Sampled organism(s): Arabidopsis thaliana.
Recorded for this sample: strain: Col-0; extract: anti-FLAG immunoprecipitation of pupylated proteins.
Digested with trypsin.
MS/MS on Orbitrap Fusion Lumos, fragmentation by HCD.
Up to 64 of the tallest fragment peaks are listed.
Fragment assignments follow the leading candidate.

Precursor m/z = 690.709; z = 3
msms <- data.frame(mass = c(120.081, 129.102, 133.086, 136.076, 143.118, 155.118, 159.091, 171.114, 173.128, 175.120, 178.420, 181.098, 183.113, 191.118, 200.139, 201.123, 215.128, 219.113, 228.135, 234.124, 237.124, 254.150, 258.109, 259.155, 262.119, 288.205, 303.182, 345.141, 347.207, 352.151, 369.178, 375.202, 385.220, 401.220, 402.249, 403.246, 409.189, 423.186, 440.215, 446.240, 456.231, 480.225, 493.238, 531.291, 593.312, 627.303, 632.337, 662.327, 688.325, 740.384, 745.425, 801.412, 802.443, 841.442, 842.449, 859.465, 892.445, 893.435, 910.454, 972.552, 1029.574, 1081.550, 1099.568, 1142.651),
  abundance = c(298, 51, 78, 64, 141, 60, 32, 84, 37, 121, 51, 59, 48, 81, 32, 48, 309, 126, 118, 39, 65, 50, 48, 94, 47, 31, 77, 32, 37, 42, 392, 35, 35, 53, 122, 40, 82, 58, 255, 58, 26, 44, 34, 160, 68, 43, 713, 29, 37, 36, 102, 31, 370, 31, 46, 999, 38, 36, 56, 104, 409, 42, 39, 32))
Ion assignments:
120.081: F immonium
143.118: internal IG-CO
171.114: internal IG
173.128: internal SI-CO
175.120: y1
183.113: internal SI-H2O
191.118: a2
200.139: internal IN-CO
201.123: internal SI
219.113: b2
228.135: internal IN
234.124: internal NF-CO
262.119: internal NF
288.205: y2
345.141: internal TEN
375.202: internal INF
385.220: y3-NH3
402.249: y3
409.189: internal NFF
446.240: b4
531.291: y4
593.312: b5
632.337: y5
740.384: b6
745.425: y6
802.443: y7
842.449: y8-NH3
859.465: y8
910.454: b8-H2O
972.552: y9
1029.574: y10
1081.550: b10-NH3
1142.651: y11
Match: FAINFFTSIGLGGITENLR
Conf.: 99%
Molecular formula: C96H148N24O27
Explained intensity: 67%
Cleavages seen: 15 of 18
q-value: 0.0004
Measured neutral mass: 2069.105 Da
Residues whose order the peaks leave open: F1-A2, I3-N4, T7-S8